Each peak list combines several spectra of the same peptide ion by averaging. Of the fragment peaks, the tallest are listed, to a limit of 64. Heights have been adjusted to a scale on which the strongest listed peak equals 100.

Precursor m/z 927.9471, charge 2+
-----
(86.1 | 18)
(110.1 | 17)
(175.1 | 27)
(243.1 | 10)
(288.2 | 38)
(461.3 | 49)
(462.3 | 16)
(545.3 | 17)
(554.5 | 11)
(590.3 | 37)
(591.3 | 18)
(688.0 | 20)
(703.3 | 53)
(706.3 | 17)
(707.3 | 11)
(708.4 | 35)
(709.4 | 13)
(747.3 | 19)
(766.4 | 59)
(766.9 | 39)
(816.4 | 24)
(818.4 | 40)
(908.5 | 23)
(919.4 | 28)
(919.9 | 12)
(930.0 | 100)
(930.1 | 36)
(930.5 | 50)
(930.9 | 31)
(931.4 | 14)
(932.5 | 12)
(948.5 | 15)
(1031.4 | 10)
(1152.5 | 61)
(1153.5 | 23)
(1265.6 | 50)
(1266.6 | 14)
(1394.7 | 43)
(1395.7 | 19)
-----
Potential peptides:
1. Q[Gln->pyro-Glu]LVHELDEAEYQEIR	0.99
PTMs: cyclisation to pyroglutamate on Q1
Calculated mass: 1853.8796 Da
Share of listed intensity explained: 65%
Protein: Proteasome activator complex subunit 1 (Psme1, Q63797)
Protein's organism: Rattus norvegicus
Order not fixed by the main ion series: Q1-V3, A9-E10, Q12-E13
Fragment matches: immonium L/I 86.1 | immonium H 110.1 | y1 175.1 | y2 288.2 | b4 461.3 | b4 13C 462.3 | y4 545.3 | b5 590.3 | b5 13C 591.3 | b6 703.3 | y5 708.4 | y5 13C 709.4 | y12 2+ 766.4 | b7 818.4 | y7 908.5 | precursor-NH3 2+ 919.9 | b8-NH3 930.5 | y9 1152.5 | y9 13C 1153.5 | y10 1265.6 | y10 13C 1266.6 | y11 1394.7 | y11 13C 1395.7

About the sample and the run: Sample species: Rattus norvegicus. Fragmented using CID. Expect fragment mass errors of up to 0.5 m/z.